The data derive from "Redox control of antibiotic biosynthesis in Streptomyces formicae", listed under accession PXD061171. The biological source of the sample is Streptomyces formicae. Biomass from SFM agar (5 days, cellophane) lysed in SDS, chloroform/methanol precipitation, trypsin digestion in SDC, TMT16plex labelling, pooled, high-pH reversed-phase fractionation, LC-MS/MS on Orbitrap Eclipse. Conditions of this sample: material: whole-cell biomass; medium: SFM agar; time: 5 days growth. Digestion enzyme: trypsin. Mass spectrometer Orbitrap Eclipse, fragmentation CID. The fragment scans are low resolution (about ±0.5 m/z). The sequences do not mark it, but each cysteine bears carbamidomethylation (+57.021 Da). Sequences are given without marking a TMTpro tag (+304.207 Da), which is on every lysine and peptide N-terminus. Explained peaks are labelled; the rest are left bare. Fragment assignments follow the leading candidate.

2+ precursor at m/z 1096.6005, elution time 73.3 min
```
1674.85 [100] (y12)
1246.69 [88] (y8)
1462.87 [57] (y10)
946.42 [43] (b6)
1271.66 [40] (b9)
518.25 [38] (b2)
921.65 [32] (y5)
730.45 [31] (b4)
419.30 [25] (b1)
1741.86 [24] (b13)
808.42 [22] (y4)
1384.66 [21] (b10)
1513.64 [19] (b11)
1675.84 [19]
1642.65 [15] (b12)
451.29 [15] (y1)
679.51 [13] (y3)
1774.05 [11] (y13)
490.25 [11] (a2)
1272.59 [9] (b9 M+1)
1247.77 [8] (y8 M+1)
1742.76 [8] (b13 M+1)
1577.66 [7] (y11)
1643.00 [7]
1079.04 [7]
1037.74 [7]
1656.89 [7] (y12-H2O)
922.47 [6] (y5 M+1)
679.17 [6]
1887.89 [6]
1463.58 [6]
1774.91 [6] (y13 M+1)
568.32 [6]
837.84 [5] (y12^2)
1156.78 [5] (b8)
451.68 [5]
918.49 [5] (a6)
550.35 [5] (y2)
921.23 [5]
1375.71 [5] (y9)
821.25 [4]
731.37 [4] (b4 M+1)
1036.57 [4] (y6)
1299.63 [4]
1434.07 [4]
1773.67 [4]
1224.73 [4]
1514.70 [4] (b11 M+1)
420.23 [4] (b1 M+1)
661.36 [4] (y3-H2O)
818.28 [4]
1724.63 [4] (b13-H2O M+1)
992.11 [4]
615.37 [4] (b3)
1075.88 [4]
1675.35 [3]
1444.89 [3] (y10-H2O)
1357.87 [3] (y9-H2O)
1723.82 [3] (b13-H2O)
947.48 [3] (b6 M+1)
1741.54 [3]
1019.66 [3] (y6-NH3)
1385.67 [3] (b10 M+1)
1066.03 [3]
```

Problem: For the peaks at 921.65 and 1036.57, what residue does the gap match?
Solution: Gap of 114.92 observed, consistent with residue mass 115.03 for aspartate (D).

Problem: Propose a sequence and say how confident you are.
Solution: NVPDSEPLDIEEVK (99%)

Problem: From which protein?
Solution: Monooxygenase, FAD-binding (KY5_2785c, A0A291Q8K5), residues 241 to 254.

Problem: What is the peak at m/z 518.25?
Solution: Peak m/z 518.25 -> b2: the first 2 residues (NV), charge 1+.

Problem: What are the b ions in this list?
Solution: b1, b2, b3, b4, b6, b8, b9, b10, b11, b12 and b13.